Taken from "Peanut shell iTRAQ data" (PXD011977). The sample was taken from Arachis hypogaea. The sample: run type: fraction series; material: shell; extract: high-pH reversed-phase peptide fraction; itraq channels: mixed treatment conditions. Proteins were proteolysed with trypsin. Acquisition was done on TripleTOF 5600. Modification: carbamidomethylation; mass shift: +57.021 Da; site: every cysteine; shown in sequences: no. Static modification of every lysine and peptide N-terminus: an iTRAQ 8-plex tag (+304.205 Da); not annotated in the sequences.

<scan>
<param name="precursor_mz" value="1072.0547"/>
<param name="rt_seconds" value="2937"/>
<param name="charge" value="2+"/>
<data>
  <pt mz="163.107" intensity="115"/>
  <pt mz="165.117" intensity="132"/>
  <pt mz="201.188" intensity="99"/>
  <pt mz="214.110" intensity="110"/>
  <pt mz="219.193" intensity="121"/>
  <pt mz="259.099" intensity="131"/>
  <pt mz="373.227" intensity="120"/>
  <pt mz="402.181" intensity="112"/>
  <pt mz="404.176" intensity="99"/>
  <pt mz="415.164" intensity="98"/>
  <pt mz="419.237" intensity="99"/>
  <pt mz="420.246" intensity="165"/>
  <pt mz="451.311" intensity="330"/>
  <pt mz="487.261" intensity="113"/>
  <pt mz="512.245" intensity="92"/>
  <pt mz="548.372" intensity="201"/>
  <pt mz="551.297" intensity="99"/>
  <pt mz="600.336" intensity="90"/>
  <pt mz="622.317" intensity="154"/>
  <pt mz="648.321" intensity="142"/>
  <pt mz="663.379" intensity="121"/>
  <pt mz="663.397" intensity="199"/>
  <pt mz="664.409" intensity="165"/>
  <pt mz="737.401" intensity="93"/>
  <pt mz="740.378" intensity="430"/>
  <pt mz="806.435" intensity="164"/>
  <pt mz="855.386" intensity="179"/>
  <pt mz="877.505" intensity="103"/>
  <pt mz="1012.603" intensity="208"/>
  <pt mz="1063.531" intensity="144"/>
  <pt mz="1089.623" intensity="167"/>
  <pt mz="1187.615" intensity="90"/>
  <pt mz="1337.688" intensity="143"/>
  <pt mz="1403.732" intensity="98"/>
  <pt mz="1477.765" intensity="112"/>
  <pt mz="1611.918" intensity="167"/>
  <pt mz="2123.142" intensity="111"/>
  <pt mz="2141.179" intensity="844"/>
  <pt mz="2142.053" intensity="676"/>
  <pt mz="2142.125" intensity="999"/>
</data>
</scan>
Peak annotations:
m/z 740.378: y6
m/z 855.386: y7 +N[Deamidated]
m/z 1337.688: y12
m/z 420.246: b1 +D
m/z 551.297: b2 +M
m/z 622.317: b3 +A
m/z 806.435: b5 +LA
m/z 877.505: b6 +A
m/z 1403.732: b11
m/z 1063.531: precursor-NH3++
ID: DMALAAINALN[Deamidated]GIYTMR
Estimated confidence: 0.90
Modifications: deamidation on N11
Molecular formula: C86[13C]7H155N24[15N]O28S2
Precursor error: -8.0 ppm
Intensity explained: 21%
Bond coverage: 7 of 16
Precursor neutral mass: 2142.095 Da